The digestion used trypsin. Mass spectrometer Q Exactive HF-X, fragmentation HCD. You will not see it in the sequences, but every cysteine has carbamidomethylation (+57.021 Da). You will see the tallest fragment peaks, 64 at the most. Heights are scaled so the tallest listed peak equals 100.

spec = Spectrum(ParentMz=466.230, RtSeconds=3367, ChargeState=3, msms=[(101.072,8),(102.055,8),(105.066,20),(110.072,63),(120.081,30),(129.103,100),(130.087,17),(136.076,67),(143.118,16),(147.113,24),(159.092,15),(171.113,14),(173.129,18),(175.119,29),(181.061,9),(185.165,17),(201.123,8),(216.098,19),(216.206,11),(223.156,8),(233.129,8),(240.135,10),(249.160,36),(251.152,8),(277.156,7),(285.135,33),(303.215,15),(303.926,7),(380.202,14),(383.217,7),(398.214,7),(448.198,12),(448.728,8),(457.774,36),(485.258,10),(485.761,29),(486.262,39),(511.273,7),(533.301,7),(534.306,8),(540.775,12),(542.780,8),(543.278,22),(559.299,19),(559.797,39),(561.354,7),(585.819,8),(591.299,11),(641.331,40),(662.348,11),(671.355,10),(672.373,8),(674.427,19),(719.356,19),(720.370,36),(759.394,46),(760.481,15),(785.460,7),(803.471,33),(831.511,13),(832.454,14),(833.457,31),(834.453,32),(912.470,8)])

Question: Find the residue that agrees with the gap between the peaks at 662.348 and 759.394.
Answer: The residue mass of proline (P) is 97.053, which matches the gap of 97.046.

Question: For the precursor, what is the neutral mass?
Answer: In daltons, 1395.668, from (m/z − 1.00728) × 3.

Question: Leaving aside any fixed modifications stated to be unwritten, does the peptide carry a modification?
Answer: Modifications to report: none.

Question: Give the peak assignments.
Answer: {"101.072": "immonium Q", "110.072": "immonium H", "159.092": "immonium W", "175.119": "y1", "216.098": "b2", "380.202": "y6++", "448.728": "y7++", "540.775": "y9++", "591.299": "y10++", "662.348": "y5", "759.394": "y6"}

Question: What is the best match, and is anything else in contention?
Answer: SQTPSHPGWLMR [99%]
Likely also present: KEIMLGLK/2 at m/z 466.29, with y1 147.113, b6 672.373, y6 674.427, b7 785.460, y7 803.471